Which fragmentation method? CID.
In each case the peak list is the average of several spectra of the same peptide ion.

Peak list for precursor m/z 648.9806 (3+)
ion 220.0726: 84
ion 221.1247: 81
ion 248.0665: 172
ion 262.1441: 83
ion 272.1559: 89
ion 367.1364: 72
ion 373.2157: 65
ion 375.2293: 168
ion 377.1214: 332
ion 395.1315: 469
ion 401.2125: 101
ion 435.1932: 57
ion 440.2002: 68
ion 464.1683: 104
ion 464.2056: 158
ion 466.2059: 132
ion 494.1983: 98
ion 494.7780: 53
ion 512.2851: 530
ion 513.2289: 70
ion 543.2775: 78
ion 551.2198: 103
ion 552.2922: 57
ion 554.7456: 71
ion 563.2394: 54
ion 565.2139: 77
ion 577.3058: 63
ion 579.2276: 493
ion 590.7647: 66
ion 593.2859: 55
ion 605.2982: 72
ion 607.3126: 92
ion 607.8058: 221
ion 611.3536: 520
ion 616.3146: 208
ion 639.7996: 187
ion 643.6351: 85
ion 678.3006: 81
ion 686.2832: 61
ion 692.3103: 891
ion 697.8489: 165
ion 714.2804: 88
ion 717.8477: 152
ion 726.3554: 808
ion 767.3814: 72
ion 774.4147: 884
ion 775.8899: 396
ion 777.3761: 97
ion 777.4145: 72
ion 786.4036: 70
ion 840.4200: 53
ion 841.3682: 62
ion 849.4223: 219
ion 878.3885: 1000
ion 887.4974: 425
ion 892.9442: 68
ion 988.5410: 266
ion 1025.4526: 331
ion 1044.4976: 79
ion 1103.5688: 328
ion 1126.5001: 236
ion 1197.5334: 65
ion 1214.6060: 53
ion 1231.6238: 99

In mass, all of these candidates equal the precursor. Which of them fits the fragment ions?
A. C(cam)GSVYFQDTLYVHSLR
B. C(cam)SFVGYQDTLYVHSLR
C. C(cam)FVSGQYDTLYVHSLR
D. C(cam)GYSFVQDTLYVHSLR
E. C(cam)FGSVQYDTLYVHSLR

Best fit: B
Matched fragment ions of the b and y series: 13 for A, 21 for B, 14 for C, 13 for D and 12 for E.

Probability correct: 99%
What each peak is: a2 = 220.0726 | b2 = 248.0665 | a3 = 367.1364 | y3 = 375.2293 | b3-H2O = 377.1214 | b3 = 395.1315 | int. GYQD = 464.1683 | a4 = 466.2059 | b4 = 494.1983 | y8++ = 494.7780 | y4 = 512.2851 | y9-H2O++ = 543.2775 | b5 = 551.2198 | y9++ = 552.2922 | y10-H2O++ = 607.3126 | y10-NH3++ = 607.8058 | y5 = 611.3536 | y10++ = 616.3146 | a6 = 686.2832 | y11++ = 697.8489 | b6 = 714.2804 | y12-NH3++ = 717.8477 | y12++ = 726.3554 | y13-NH3++ = 767.3814 | y6 = 774.4147 | y13++ = 775.8899 | y14-H2O++ = 840.4200 | y14++ = 849.4223 | y7 = 887.4974 | y15++ = 892.9442 | y8 = 988.5410 | y9 = 1103.5688 | y10-NH3 = 1214.6060 | y10 = 1231.6238